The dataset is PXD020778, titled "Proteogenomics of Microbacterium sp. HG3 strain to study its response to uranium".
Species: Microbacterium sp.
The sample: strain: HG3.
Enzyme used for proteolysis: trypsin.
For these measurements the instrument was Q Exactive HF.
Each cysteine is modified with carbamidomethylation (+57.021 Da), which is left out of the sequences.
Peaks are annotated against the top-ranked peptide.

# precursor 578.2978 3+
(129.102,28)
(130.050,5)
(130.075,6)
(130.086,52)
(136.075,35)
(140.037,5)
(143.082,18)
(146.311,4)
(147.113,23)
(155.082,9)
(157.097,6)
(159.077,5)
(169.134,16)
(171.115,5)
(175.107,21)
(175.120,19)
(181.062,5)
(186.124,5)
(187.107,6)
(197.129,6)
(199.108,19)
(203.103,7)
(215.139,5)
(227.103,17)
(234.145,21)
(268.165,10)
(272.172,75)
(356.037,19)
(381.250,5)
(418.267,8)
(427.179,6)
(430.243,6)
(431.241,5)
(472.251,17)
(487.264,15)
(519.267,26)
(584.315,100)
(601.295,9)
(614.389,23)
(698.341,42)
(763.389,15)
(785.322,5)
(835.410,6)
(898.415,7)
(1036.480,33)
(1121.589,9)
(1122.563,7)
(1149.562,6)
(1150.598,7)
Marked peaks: {"y1+": 175.120, "y4+": 430.243, "y5+": 487.264, "y6+": 584.315, "b4+": 519.267, "b6+": 763.389, "b9+": 1036.480, "b10+": 1149.562, "int GLP": 268.165, "Y immonium": 136.075}
Peptide candidates:
  RQYAPFESGLPGPTGR (90%)
Calculated monoisotopic mass: 1731.8693 Da
Cleavages seen: 7 of 15
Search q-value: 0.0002